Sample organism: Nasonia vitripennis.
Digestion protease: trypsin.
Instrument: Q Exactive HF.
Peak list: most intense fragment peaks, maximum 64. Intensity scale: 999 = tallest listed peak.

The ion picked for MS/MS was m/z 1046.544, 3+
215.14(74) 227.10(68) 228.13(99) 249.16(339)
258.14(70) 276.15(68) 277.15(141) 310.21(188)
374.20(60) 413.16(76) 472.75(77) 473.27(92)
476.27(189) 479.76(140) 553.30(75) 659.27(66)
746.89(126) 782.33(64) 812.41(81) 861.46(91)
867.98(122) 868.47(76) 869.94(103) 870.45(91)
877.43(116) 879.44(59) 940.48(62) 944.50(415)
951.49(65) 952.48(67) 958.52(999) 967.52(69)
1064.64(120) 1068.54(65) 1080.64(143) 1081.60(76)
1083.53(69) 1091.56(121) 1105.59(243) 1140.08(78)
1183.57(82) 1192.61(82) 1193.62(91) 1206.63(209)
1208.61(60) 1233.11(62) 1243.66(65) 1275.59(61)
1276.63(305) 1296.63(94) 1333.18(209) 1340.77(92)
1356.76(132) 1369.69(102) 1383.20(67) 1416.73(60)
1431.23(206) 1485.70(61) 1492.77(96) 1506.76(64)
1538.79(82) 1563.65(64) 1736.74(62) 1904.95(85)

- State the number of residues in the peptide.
  27 residues.

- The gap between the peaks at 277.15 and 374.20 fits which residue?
  The gap amounts to 97.05; the matching residue is proline (P) at residue mass 97.05.

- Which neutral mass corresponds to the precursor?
  Result 3136.610 Da; calc: (m/z − 1.00728) × 3.

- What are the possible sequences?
  LYPVISWLDRLPEADYTFPGTNITVEK [99%]

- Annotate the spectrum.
  215.14 -> int. IT | 227.10 -> int. PE | 228.13 -> int. NI | 249.16 -> a2 | 258.14 -> y2-H2O | 276.15 -> y2 | 277.15 -> b2 | 310.21 -> int. PVI | 374.20 -> b3 | 413.16 -> int. PEAD | 473.27 -> b4 | 476.27 -> y4 | 479.76 -> y9^2 | 553.30 -> y10^2 | 861.46 -> y8 | 958.52 -> y9 | 1083.53 -> y19^2 | 1105.59 -> y10 | 1140.08 -> y20^2 | 1206.63 -> y11 | 1233.11 -> y21^2 | 1243.66 -> b10 | 1276.63 -> y22^2 | 1333.18 -> y23^2 | 1356.76 -> b11 | 1369.69 -> y12 | 1431.23 -> y25^2

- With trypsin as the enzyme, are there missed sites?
  The missed-cleavage count is 1, with no cut after R10.

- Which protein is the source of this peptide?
  Cytochrome P450 (100121139, A0A7M6UFX5), residues 376 to 402.